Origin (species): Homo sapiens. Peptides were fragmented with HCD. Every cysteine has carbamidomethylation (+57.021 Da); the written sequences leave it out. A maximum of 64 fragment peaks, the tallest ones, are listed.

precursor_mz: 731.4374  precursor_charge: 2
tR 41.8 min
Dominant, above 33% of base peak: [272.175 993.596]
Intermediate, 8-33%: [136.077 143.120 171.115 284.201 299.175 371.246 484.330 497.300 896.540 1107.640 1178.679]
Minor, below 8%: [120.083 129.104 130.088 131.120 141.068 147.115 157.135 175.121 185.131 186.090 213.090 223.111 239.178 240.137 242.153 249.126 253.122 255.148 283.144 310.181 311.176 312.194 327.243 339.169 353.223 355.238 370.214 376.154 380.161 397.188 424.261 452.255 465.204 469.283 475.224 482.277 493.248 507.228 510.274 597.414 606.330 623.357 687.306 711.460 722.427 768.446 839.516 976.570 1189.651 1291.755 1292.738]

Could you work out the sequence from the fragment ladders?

With m/z 731.4374 and charge 2+, the precursor has a neutral mass of 1460.860 Da.

Here is the y series, read from the C-terminus and starting from water plus a proton (19.018):
y1 175.121: +156.103 = R
y2 272.175: +97.054 = P
y3 371.246: +99.071 = V
y4 484.330: +113.084 = L/I
y5 597.414: +113.084 = L/I
y6 711.460: +114.046 = N
y7 839.516: +128.056 = Q
y8 896.540: +57.024 = G
y9 993.596: +97.056 = P
y10 1107.640: +114.044 = N
y11 1178.679: +71.039 = A
y12 1291.755: +113.076 = L/I
MH+ - last y ion: 170.11 = a gap (could be A + V, or G + L/I, in either order)

Start at 1.007 (a proton) and follow the b series from the N-terminus:
b2 171.115: +170.108 = a gap (could be A + V, or G + L/I, in either order)
b3 284.201: +113.086 = L/I
b4 355.238: +71.037 = A
b5 469.283: +114.045 = N
b7 623.357: +154.074 = a gap (could be G + P, in either order)

Reading, N- to C-terminus: [gap 170.108]LANPGQNLLVPR (unresolved stretches are given as masses). Mass does not tell L from I, so L stands for either.

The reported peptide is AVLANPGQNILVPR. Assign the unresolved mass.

Gap 170.108 -> AV (170.106)
Its calculated mass is 1460.846 Da, and the precursor gives 1460.860.

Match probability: 99%
Peak annotations: 143.120: a2+ | 157.135: internal LA-CO | 171.115: b2+ | 175.121: y1+ | 185.131: internal LA | 186.090: internal AN | 255.148: y2-NH3+ | 272.175: y2+ | 283.144: internal ANP | 284.201: b3+ | 299.175: internal LAN | 327.243: a4+ | 355.238: b4+ | 371.246: y3+ | 397.188: internal NPGQ | 452.255: b5-NH3+ | 469.283: b5+ | 484.330: y4+ | 497.300: y9++ | 510.274: internal PGQNI | 597.414: y5+ | 606.330: b7-NH3+ | 623.357: b7+ | 711.460: y6+ | 839.516: y7+ | 896.540: y8+ | 976.570: y9-NH3+ | 993.596: y9+ | 1107.640: y10+ | 1178.679: y11+ | 1291.755: y12+